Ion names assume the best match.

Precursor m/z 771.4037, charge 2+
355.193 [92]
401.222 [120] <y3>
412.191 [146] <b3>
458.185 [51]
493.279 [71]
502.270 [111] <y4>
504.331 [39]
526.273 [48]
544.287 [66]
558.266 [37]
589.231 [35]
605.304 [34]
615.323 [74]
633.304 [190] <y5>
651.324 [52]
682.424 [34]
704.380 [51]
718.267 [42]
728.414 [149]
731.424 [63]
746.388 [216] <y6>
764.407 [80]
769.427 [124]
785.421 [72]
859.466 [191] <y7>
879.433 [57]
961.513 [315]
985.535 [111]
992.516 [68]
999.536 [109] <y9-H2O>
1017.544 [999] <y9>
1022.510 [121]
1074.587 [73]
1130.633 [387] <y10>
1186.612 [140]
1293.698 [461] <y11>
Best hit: TFYLGTLLMTPER
Match confidence: fairly high, 90%
PTMs: none | Molecular formula: C71H112N16O20S | Calculated mass: 1540.7960 Da

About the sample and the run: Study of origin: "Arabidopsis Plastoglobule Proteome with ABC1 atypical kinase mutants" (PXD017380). The sample comes from Arabidopsis thaliana. Conditions of this sample: strain: Col-0; time: 2.5 weeks growth; medium: soil, 16 hour photoperiod. Digested with trypsin. The instrument used was Q Exactive.